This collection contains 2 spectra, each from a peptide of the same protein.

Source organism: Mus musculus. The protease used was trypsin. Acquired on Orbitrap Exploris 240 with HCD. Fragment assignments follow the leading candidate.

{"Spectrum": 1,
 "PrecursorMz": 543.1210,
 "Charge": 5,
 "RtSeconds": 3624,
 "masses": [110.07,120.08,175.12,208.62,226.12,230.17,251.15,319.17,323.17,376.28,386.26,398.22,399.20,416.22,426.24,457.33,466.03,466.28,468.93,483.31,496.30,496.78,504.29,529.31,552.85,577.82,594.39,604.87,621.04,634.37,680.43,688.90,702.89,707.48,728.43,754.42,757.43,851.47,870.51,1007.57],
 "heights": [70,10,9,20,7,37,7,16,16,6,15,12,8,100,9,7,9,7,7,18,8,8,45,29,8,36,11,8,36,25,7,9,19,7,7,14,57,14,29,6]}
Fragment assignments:
y_1 +R: 175.12
y_3 +SG: 319.17
y_4 +P: 416.22
y_4++: 208.62
y_7 +PQL: 754.42
y_8 +P: 851.47
y_8++: 426.24
y_9++ +K(tmt): 604.87
b_3 +(tmt)-IEG: 529.31
b_5 +LD: 757.43
b_6 +I: 870.51
b_7 +H: 1007.57
b_7++: 504.29
b_8++ +F: 577.82
b_9++ +I: 634.37
b_10++ +H: 702.89
b_10+++: 468.93
b_12+++ +VK(tmt): 621.04
b_15+++ +PPQ: 728.43
y_4-H2O: 398.22
y_4-NH3: 399.20
int. PQ: 226.12
int. IH: 251.15
int. PPQ: 323.17
int. VK(tmt): 457.33
int. HVK(tmt): 594.39
int. K(tmt)PPQ: 680.43
int. IHVK(tmt): 707.48
immonium H: 110.07
immonium F: 120.08
whole tag: 230.17
ID: (tmt)-IEGLDIHFIHVK(tmt)PPQLPSGR
Reliability: very high
Not ruled out: none

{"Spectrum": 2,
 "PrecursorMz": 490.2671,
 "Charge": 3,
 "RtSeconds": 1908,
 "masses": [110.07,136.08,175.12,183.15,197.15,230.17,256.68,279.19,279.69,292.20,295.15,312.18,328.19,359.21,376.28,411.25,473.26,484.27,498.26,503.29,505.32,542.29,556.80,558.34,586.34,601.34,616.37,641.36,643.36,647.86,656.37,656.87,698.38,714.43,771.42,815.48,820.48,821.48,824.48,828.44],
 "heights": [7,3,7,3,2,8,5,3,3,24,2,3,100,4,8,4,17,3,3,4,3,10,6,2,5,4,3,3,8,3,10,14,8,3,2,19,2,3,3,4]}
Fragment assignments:
y_1 +R: 175.12
y_2 +H: 312.18
y_3 +V: 411.25
y_4 +M: 542.29
y_5 +V: 641.36
y_6 +G: 698.38
b_1 +(tmt)-E: 359.21
b_2 +N: 473.26
b_3 +L: 586.34
b_4 +G: 643.36
b_5 +Q: 771.42
b_6 +G: 828.44
y_2-NH3: 295.15
a_3: 558.34
precursor-H2O+++: 484.27
immonium H: 110.07
whole tag: 230.17
ID: (tmt)-ENLGQGVMVHR
Reliability: very high
Not ruled out: none

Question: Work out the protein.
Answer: Epoxide hydrolase 1 (Ephx1, Q9D379).

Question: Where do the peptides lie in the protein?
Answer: IEGLDIHFIHVKPPQLPSGR (120-139), ENLGQGVMVHR (376-386).

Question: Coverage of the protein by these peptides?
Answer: Coverage 7% (31/455 residues).